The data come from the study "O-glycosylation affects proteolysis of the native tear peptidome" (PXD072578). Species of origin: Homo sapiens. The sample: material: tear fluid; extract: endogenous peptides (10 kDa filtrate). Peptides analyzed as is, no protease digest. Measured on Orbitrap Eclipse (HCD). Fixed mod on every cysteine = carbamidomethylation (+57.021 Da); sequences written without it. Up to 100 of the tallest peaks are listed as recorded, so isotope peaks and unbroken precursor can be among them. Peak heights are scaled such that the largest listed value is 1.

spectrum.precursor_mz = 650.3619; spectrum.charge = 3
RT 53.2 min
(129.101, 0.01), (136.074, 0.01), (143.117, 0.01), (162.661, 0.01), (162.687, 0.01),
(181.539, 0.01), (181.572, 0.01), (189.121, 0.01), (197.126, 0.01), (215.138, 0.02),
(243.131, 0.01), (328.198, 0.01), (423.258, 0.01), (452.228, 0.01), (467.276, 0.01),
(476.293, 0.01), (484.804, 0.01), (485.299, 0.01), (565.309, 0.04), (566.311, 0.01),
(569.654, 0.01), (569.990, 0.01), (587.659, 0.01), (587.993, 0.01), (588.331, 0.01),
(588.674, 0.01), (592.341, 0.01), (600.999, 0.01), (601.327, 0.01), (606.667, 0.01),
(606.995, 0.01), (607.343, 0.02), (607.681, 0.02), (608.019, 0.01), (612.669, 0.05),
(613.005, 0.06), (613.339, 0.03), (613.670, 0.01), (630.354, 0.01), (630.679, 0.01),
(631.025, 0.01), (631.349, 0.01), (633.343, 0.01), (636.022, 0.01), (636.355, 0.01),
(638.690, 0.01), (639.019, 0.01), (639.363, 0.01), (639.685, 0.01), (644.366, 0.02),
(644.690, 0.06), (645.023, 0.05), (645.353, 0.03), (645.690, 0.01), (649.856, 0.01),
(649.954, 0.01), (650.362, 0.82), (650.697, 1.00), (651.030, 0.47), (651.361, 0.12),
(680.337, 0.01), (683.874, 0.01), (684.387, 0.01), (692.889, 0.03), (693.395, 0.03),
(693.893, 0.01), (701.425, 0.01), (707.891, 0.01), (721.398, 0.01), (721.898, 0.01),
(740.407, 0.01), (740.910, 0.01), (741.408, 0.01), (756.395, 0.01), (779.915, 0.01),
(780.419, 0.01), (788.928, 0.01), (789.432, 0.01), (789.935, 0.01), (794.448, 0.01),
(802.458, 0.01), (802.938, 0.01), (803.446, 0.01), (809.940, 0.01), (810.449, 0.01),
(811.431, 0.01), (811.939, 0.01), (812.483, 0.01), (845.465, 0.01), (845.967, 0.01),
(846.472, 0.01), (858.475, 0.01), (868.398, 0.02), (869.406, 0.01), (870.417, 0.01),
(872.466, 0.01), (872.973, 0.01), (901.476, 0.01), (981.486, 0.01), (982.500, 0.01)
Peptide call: ELARTLKRLGMDGYRGI (confidence 0.99)
Formula: C84H145N27O24S | Calculated mass: 1948.0676 Da | Error: -1.9 ppm | Bonds covered: 11 of 16 | Protein: Lysozyme C (LYZ, P61626) | Species: Homo sapiens | Measured neutral mass: 1948.064 Da | Order not fixed by the main ion series: E1-L2, A3-R4, T5-L6, G10-M11, G16-I17
Annotation:
- 189.12: y2
- 565.31: y5
- 680.34: y6
- 868.40: y8
- 981.49: y9
- 633.34: y11^2+
- 740.41: y13^2+
- 569.65: y15^3+
- 243.13: b2
- 812.48: b7
- 484.80: b8^2+
- 692.89: b12^2+
- 721.40: b13^2+
- 802.94: b14^2+
- 328.20: y3-NH3
- 809.94: y14-NH3^2+
- 845.47: y15-NH3^2+
- 476.29: b8-NH3^2+
- 683.87: b12-H2O^2+
- 684.39: b12-NH3^2+
- 872.47: b15-NH3^2+
- 215.14: a2
- 644.37: p-H2O^3+
- 644.69: p-NH3^3+
- 650.36: p^3+
- 136.07: imm Y
- 566.31: y5 isotope
- 569.99: y15^3+ isotope
- 645.02: p-NH3^3+ isotope
- 645.35: p-NH3^3+ 2nd isotope
- 645.69: p-NH3^3+ 3rd isotope
- 650.70: p^3+ isotope
- 651.03: p^3+ 2nd isotope
- 651.36: p^3+ 3rd isotope
- 693.40: b12^2+ isotope
- 693.89: b12^2+ 2nd isotope
- 721.90: b13^2+ isotope
- 740.91: y13^2+ isotope
- 741.41: y13^2+ 2nd isotope
- 803.45: b14^2+ isotope
- 810.45: y14-NH3^2+ isotope
- 845.97: y15-NH3^2+ isotope
- 846.47: y15-NH3^2+ 2nd isotope
- 869.41: y8 isotope
- 870.42: y8 2nd isotope
- 872.97: b15-NH3^2+ isotope